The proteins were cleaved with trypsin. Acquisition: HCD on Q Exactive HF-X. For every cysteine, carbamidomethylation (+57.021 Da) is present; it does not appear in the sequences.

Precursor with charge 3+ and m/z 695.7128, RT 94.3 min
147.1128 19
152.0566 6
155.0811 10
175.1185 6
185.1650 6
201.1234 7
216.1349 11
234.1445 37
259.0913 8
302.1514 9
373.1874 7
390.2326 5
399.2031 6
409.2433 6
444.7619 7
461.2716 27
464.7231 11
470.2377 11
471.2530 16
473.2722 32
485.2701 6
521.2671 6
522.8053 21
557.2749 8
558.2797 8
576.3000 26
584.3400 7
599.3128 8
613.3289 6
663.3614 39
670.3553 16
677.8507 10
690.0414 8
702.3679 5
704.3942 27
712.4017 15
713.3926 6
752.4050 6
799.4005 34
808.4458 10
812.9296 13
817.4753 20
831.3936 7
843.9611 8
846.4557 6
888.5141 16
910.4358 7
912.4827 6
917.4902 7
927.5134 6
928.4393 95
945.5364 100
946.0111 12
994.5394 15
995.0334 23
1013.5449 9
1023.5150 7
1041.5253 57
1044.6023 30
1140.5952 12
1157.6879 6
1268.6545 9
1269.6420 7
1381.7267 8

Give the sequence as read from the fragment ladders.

The precursor at m/z 695.7128 with charge 3+ has a neutral mass of 2084.117 Da.

y ladder, read from the C-terminal end, beginning with water plus a proton (19.018):
y1 147.1128: +128.0950 = K
y2 234.1445: +87.0317 = S
y? 390.2326: +156.0881 = possibly R, or G + V
y? 461.2716: +71.0390 = A
y? 576.3000: +115.0284 = D
y? 704.3942: +128.0942 = K
y? 817.4753: +113.0811 = L/I
y? 888.5141: +71.0388 = A
y? 945.5364: +57.0223 = G
y? 1044.6023: +99.0659 = V
y? 1157.6879: +113.0856 = L/I
Taking the last y ion from MH+ leaves 927.44 = residues left unassigned

Take a proton (1.007) as the start and read the b series from the N-terminus:
b? 399.2031: +398.1958 = residues left unassigned
b? 470.2377: +71.0346 = A
b? 557.2749: +87.0372 = S
b? 670.3553: +113.0804 = L/I
b? 799.4005: +129.0452 = E
b? 928.4393: +129.0388 = E
b? 1041.5253: +113.0860 = L/I
b? 1140.5952: +99.0699 = V
b? 1268.6545: +128.0593 = possibly Q, or A + G
b? 1381.7267: +113.0722 = L/I

The steps fix <398.1958>ASLEELVGALKDA<156.0881>SK, where a mass stands for residues that they leave open. L = Leu or Ile.

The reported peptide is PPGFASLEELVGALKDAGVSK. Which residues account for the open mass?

The gap of 398.1958 is PPGF, calculated 398.195.
The gap of 156.0881 is GV, calculated 156.090.
Whole peptide: calculated 2084.115 Da, measured 2084.117.

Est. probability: 0.99
Fragment assignments:
ion	m/z
y1	147.1128
int. PG	155.0811
int. SL	201.1234
y2-H2O	216.1349
y2	234.1445
int. EE	259.0913
int. PGF	302.1514
int. PGFA	373.1874
y4	390.2326
b4	399.2031
y8²⁺	409.2433
y9²⁺	444.7619
y5	461.2716
b5	470.2377
y10²⁺	473.2722
y11²⁺	522.8053
b6	557.2749
y6	576.3000
y20³⁺	663.3614
b7	670.3553
precursor-NH3³⁺	690.0414
y7	704.3942
b8	799.4005
y16²⁺	808.4458
b16²⁺	812.9296
y8	817.4753
y17²⁺	843.9611
y9	888.5141
b9-H2O	910.4358
y18²⁺	917.4902
b9	928.4393
y10	945.5364
y19²⁺	946.0111
y20²⁺	994.5394
y20²⁺ isotope	995.0334
b10-H2O	1023.5150
b10	1041.5253
y11	1044.6023
b11	1140.5952
y12	1157.6879
b13	1268.6545
b14	1381.7267